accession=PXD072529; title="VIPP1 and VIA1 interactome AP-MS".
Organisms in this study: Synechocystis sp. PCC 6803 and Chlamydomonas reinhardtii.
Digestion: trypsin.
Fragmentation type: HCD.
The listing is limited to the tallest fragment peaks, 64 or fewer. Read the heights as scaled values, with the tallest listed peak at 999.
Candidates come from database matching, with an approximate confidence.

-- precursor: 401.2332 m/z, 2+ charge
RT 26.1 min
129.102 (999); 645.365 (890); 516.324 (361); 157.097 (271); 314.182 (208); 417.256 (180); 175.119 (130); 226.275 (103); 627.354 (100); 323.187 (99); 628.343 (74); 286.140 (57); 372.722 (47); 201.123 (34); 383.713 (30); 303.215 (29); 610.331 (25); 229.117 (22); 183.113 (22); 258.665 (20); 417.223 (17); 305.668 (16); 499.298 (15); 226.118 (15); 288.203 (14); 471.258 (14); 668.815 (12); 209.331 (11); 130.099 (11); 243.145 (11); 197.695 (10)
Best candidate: GVEVNKR [almost certain]
Molecular formula: C33H60N12O11
Calculated monoisotopic mass: 800.4505 Da
Precursor mass error: +1.7 ppm
Explained intensity: 85%
Bonds covered: 6 of 6
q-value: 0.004
Species: Chlamydomonas reinhardtii
Residues whose order the peaks leave open: none
Annotation: 129.102 a2; 157.097 b2; 175.119 y1; 201.123 int. VE-28; 229.117 int. VE; 243.145 int. NK; 258.665 y4(2+); 286.140 b3; 303.215 y2; 323.187 y5(2+); 372.722 y6(2+); 417.256 y3; 471.258 int. EVNK; 499.298 y4-17; 516.324 y4; 628.343 y5-17; 645.365 y5